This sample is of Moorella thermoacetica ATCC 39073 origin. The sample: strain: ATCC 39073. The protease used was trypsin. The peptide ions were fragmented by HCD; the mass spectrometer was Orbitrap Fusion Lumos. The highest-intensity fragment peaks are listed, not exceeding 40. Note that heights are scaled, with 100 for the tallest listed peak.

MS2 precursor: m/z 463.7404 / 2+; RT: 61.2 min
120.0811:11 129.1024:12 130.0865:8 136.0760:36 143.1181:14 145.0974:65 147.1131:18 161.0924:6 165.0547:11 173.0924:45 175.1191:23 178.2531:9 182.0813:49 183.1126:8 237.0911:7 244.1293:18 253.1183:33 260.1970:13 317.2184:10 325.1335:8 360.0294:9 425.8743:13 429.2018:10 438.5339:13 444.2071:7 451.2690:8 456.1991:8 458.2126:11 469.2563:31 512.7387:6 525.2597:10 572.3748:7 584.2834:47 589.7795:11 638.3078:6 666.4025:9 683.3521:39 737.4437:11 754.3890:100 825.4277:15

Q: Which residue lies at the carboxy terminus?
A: R (arginine).

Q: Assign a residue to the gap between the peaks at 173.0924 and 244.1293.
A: It works out to 71.0369, which fits alanine (A) (residue mass 71.0371).

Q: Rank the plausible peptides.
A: TAAVDFFR
Confidence: confident

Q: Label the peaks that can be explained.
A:
120.0811  Imm-F
145.0974  a2
173.0924  b2
175.1191  y1
244.1293  b3
469.2563  y3
584.2834  y4
683.3521  y5
754.3890  y6
825.4277  y7

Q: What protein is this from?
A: Uncharacterized protein (Moth_1746, Q2RHP2), residues 65 to 72.